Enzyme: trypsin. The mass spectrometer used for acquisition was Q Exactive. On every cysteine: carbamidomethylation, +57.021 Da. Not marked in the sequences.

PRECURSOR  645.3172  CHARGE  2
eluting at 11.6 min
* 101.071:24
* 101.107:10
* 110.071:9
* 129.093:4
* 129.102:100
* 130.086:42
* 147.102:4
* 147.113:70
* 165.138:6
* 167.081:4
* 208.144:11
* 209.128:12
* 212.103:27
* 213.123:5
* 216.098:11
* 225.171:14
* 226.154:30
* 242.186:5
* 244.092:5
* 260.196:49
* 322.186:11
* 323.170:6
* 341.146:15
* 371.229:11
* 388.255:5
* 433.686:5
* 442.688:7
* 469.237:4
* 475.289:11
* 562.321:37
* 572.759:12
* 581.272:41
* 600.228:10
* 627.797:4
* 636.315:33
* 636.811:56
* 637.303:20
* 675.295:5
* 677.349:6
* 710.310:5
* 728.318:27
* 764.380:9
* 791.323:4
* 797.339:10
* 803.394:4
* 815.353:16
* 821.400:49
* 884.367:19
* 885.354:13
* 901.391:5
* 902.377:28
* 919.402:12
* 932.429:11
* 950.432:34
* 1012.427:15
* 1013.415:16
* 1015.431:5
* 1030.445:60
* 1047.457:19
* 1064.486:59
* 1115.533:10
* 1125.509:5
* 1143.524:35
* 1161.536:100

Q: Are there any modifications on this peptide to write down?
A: Nope.

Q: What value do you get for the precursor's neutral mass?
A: Applying (m/z − 1.00728) × 2 yields 1288.620 Da.

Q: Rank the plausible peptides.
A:
1. KPNEGSDSSQLK (0.99)

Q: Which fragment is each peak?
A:
ion	m/z
Q immonium	101.07
a1	101.11
y1-H2O	129.10
y1-NH3	130.09
y1	147.11
b2-H2O	208.14
b2-NH3	209.13
PN internal	212.10
SQ internal	216.10
b2	226.15
y2-H2O	242.19
NE internal	244.09
y2	260.20
b3-H2O	322.19
b3-NH3	323.17
PNE internal	341.15
y3-NH3	371.23
y3	388.26
b9-H2O^2	442.69
b4	469.24
y4	475.29
y5	562.32
y11-NH3^2	572.76
y11^2	581.27
PNEGSD internal	600.23
precursor-H2O^2	636.32
precursor-NH3^2	636.81
y6	677.35
b7-H2O	710.31
b7	728.32
y7	764.38
b8-H2O	797.34
y8-H2O	803.39
b8	815.35
y8	821.40
b9-H2O	884.37
b9-NH3	885.35
b9	902.38
y9-H2O	932.43
y9	950.43
b10-H2O	1012.43
b10-NH3	1013.42
b10	1030.45
y10-NH3	1047.46
y10	1064.49
a11	1115.53
b11-H2O	1125.51
b11	1143.52
y11	1161.54